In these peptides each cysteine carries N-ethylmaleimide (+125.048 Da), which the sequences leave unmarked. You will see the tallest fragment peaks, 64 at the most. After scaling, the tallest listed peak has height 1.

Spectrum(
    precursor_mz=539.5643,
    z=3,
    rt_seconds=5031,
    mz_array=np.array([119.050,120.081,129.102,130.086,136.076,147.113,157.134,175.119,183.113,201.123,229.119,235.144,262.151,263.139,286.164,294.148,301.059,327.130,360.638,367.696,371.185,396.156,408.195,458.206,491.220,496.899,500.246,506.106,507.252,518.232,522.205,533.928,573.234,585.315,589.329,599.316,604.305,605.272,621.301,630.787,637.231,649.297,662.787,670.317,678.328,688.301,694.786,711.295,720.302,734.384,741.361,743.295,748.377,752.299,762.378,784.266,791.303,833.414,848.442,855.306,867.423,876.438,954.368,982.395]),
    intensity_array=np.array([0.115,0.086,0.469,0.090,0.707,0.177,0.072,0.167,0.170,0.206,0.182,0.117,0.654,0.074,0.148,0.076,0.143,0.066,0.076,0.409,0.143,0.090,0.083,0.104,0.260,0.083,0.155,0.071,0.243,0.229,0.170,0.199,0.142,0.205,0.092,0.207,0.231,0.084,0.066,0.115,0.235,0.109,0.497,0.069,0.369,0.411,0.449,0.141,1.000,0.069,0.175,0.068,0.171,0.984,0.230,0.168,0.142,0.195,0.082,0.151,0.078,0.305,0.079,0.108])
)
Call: LDDRVYAM(+15.99)DCM(+15.99)K
Conf.: near certain
Close rivals: none
Calculated mass: 1615.6681 Da
Precursor mass error: +1.9 ppm
Matched intensity: 53%
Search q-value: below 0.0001
Peak annotations:
* 720.302 = y11-CH4SO(2+)
* 752.299 = y11(2+)
* 136.076 = imm Y
* 662.787 = y10-CH4SO(2+)
* 129.102 = y1-H2O
* 694.786 = y10(2+)
* 637.231 = y4
* 762.378 = b6
* 518.232 = precursor-CH4SO(3+)
* 599.316 = b5
* 201.123 = a2
* 833.414 = b7
* 229.119 = b2
* 147.113 = y1
* 522.205 = y3
* 784.266 = y5
* 500.246 = b4
* 855.306 = y6
* 791.303 = y6-CH4SO
* 573.234 = y4-CH4SO
* 458.206 = y3-CH4SO
* 130.086 = y1-NH3
* 954.368 = y7-CH4SO
* 294.148 = y2
* 734.384 = a6
* 743.295 = y11-H2O(2+)

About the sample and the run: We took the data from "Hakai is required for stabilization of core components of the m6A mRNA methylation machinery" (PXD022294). Material from Drosophila melanogaster was analysed. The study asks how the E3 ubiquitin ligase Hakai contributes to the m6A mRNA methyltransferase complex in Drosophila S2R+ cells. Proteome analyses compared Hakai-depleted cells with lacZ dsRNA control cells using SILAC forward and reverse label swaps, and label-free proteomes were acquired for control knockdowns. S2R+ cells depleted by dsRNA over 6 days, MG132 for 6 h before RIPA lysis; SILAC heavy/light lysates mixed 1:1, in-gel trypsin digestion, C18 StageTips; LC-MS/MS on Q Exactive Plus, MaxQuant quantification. Conditions of this sample: strain: S2R+; material: cells; genotype: control knockdown (lacZ dsRNA). Proteolysis: trypsin. Instrument used: Q Exactive Plus. Fragmentation used: HCD.